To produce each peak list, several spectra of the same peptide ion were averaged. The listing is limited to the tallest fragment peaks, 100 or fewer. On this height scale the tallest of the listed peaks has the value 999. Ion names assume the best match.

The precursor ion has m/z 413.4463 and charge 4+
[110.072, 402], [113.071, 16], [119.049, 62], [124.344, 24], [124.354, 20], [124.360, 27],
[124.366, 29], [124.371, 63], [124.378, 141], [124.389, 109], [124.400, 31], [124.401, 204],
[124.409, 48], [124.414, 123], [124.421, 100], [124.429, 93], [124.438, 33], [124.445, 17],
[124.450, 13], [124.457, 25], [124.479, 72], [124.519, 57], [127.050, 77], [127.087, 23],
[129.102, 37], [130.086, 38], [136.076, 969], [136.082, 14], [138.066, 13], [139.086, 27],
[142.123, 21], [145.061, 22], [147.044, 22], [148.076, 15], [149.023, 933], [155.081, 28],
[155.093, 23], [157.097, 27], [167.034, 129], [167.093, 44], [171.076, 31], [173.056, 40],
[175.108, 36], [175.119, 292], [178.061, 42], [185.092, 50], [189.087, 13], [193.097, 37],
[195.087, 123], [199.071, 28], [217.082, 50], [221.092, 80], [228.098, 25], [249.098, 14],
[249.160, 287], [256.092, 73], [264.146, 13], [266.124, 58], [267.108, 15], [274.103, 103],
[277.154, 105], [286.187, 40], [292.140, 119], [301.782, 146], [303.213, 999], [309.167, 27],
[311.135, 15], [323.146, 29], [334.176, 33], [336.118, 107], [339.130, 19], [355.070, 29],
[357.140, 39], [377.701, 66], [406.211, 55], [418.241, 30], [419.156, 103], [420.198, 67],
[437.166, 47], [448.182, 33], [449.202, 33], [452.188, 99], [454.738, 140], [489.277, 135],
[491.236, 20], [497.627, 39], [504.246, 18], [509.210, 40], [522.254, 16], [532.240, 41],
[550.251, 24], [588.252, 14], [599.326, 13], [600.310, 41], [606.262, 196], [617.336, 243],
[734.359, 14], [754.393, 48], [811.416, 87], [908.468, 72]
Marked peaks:
ion	m/z
y1+	175.119
y2+	303.213
y3+	418.241
y4+	489.277
y5+	617.336
y6+	754.393
y6++	377.701
y7+	811.416
y7++	406.211
y8+	908.468
y8++	454.738
b2+	277.154
b3+	334.176
b4+	449.202
y2-NH3+	286.187
y5-H2O+	599.326
y5-NH3+	600.310
b5-H3PO4+	532.240
a2+	249.160
PG-CO internal	127.087
GD-CO internal	145.061
PG internal	155.081
GH-CO internal	167.093
GD internal	173.056
YG-CO internal	193.097
GH internal	195.087
YG internal	221.092
HQ internal	266.124
PGH internal	292.140
GHQ internal	323.146
YGD internal	336.118
PGHQ internal	420.198
HQAD internal	452.188
PGHQA internal	491.236
PGHQAD internal	606.262
imm. H	110.072
imm. Y	136.076
Candidate sequences:
- IYGDT[Phospho]IPGHQADKR [0.98]
Modified residues: phosphorylation on T5; Molecular formula: C68H108N21O25P; Theoretical neutral mass: 1649.7563 Da; Backbone bonds with an ion: 11 of 13; Protein's organism: Escherichia coli; Order not fixed by the main ion series: I1-Y2, T5-I6

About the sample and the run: The sample was sourced from Escherichia coli. Fragmentation = HCD.